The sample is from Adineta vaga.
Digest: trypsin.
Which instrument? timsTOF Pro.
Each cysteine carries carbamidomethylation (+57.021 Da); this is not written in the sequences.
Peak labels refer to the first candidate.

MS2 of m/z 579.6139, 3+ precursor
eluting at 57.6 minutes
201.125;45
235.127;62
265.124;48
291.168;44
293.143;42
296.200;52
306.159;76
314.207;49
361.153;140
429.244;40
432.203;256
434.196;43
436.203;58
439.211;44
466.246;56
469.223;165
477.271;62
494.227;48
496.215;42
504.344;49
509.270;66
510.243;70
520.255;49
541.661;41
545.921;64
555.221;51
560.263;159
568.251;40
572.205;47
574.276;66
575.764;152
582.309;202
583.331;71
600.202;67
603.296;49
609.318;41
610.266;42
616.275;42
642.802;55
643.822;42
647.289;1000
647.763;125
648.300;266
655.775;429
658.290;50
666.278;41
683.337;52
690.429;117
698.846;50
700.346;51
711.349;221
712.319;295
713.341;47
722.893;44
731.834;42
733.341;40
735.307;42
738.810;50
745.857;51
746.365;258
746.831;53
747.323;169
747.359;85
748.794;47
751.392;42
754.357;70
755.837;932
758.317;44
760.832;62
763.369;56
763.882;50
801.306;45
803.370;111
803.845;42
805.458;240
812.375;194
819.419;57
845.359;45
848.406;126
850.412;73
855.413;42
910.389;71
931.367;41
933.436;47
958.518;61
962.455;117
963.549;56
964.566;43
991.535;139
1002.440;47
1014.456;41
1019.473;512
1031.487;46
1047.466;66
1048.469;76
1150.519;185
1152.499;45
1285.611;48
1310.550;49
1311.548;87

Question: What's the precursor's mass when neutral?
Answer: Subtract 1.00728 from the m/z and multiply the result by 3: 1735.820 Da.

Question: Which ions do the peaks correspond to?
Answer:
y2 +MR	306.159
y3 +Y	469.223
y4 +L	582.309
y5 +E	711.349
y6 +H	848.406
y7 +N	962.455
y8 +G	1019.473
y8^2	510.243
y9 +M	1150.519
y9^2	575.764
y10 +C	1310.550
y10^2	655.775
y11^2 +L	712.319
y12^2 +S	755.837
y13^2 +L	812.375
b3 +ILS	314.207
y8-NH3	1002.440
y12-H2O^2	746.831
y12-NH3^2	747.323
y13-H2O^2	803.370
b3-H2O	296.200
b6-H2O	700.346
internal LS	201.125
internal SLC	361.153

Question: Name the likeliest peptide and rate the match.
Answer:
- ILSLCMGNHELYMR [99%]

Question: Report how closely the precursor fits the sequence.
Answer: The calculated value is m/z 579.6142, and the resulting error is -0.5 ppm.

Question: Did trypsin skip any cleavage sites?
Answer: Zero missed sites.

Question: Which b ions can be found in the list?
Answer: b3.

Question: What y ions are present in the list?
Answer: y2, y3, y4, y5, y6, y7, y8, y9, y10, y11, y12 and y13.